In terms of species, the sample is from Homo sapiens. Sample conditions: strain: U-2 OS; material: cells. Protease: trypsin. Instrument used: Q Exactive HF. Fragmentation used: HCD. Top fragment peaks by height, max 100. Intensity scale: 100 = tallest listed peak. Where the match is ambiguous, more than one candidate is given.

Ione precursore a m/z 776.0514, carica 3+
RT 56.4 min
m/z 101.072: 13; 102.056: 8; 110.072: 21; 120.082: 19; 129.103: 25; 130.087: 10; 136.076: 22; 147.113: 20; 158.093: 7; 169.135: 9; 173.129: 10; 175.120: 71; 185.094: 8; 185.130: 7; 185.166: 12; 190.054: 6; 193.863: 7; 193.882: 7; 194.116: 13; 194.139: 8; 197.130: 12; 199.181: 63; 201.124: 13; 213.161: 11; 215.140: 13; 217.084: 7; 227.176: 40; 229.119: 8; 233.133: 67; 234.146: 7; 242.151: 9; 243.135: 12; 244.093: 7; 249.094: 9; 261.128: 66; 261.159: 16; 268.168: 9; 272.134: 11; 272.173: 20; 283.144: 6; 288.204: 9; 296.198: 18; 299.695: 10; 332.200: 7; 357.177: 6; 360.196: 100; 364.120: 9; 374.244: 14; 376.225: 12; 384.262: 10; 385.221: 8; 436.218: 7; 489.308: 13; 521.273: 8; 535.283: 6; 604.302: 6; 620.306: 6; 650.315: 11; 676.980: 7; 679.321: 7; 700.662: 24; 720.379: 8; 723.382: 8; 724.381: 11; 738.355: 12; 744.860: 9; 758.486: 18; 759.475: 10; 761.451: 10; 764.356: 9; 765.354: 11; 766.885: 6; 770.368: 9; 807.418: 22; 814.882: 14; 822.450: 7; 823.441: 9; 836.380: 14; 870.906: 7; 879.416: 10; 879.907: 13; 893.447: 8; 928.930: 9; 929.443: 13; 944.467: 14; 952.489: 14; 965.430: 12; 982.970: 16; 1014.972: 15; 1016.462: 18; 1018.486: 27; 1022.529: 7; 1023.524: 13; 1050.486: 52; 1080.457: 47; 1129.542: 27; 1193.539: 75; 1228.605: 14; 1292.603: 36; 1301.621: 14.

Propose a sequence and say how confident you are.
ILAGDVETHAEM[+15.9949]VHSAFQAQR
Match probability: 99%
Also possible: none in contention

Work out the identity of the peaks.
101.07: Q immonium
102.06: E immonium
110.07: H immonium
120.08: F immonium
158.09: y1-NH3
175.12: y1
199.18: a2
227.18: b2
242.15: int. LAG
244.09: int. AGD
357.18: int. LAGD
676.98: y18³⁺
700.66: y19³⁺
720.38: y6
738.36: y20³⁺
764.36: y13²⁺
770.37: precursor-NH3³⁺
807.42: y7
814.88: y14²⁺
870.91: y15-NH3²⁺
879.42: y15²⁺
928.93: y16²⁺
944.47: y8
982.97: y18-CH4SO²⁺
1014.97: y18²⁺
1018.49: y19-CH4SO²⁺
1050.49: y19²⁺
1301.62: y11-H2O